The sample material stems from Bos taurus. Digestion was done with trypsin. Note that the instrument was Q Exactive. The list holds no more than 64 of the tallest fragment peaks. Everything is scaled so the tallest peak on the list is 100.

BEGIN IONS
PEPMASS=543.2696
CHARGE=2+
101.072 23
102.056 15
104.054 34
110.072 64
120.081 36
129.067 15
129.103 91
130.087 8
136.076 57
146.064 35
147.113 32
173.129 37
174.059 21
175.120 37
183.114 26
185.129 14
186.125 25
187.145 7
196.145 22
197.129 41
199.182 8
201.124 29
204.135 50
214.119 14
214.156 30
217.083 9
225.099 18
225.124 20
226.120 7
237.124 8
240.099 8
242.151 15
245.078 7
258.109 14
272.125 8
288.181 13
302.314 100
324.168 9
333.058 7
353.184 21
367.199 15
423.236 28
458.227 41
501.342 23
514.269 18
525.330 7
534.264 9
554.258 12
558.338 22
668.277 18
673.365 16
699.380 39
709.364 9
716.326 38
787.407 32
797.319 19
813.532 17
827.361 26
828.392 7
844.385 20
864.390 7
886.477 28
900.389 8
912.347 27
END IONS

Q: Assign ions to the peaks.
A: 101.072 -> a1; 120.081 -> imm(F); 129.103 -> y1-H2O; 130.087 -> y1-NH3; 136.076 -> imm(Y); 147.113 -> y1; 186.125 -> y2-H2O; 204.135 -> y2; 214.156 -> a2; 225.124 -> b2-NH3; 242.151 -> b2; 353.184 -> b3-NH3; 367.199 -> y3; 514.269 -> y4; 534.264 -> parent-H2O 2+; 554.258 -> b5-H2O; 716.326 -> y6; 827.361 -> y7-NH3; 844.385 -> y7; 864.390 -> b7-H2O

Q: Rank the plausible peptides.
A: QLQSDFYGK
Estimated confidence: 99%
Close rivals: nothing close

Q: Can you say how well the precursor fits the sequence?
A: The error is +5.3 ppm, given a calculated m/z of 543.2667.

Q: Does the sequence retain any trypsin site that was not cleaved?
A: None were missed.

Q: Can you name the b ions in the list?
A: b2.

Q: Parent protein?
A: Early endosome antigen 1 (EEA1, A0AAA9T7M1), residues 1085 to 1093.